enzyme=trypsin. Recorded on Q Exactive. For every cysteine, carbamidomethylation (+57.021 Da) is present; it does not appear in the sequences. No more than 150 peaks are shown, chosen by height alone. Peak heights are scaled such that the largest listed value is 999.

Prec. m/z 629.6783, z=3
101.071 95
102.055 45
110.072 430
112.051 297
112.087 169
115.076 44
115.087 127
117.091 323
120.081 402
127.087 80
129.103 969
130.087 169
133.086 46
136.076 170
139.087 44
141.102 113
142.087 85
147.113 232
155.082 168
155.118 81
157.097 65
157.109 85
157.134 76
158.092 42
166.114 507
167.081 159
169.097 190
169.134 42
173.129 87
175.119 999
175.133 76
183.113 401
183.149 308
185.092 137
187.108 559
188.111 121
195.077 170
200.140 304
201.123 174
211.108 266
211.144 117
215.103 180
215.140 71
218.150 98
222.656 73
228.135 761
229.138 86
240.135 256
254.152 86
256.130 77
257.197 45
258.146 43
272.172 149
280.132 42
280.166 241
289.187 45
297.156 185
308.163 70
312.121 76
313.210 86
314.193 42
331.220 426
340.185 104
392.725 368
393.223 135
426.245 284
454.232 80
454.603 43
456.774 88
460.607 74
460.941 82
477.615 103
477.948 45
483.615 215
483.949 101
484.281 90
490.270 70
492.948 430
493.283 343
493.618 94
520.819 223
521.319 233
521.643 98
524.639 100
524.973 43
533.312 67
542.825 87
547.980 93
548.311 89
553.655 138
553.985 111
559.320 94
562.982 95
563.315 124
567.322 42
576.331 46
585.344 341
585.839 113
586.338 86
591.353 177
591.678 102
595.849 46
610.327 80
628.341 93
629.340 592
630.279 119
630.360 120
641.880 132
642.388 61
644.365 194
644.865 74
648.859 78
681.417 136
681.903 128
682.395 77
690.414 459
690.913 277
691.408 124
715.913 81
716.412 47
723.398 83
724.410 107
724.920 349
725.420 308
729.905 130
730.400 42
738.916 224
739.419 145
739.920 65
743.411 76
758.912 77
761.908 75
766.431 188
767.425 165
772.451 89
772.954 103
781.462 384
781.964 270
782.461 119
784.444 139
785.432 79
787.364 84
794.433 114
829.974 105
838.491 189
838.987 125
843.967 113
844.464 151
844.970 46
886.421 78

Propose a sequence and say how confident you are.
LNIS[Phospho]PIEKKPGLADRR (very strong)

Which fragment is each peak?
102.06 = imm. E; 112.09 = imm. R-NH3; 157.11 = y1-H2O; 158.09 = y1-NH3; 166.11 = y2++; 175.12 = y1; 200.14 = a2; 211.11 = b2-NH3; 228.14 = b2; 229.14 = b2 isotope; 313.21 = y2-H2O; 314.19 = y2-NH3; 331.22 = y2; 340.19 = int(PIE); 392.73 = y7++; 393.22 = y7++ isotope; 454.23 = int(PGLAD); 456.77 = y8++; 520.82 = y9++; 521.32 = y9++ isotope; 576.33 = y10-H2O++; 585.34 = y10++; 641.88 = y11++; 681.90 = y12-NH3++; 690.41 = y12++; 690.91 = y12++ isotope; 724.92 = y13-H3PO4++; 725.42 = y13-H3PO4++ isotope; 766.43 = y7-H2O; 767.43 = y7-NH3; 781.46 = y14-H3PO4++; 781.96 = y14-H3PO4++ isotope; 782.46 = y14-H3PO4++ 2nd isotope; 784.44 = y7; 838.49 = y15-H3PO4++; 838.99 = y15-H3PO4++ isotope

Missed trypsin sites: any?
2, on the C-terminal side of K8 and R15.

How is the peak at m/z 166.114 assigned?
The ion y2++ accounts for m/z 166.114: the last 2 residues (RR), charge 2+.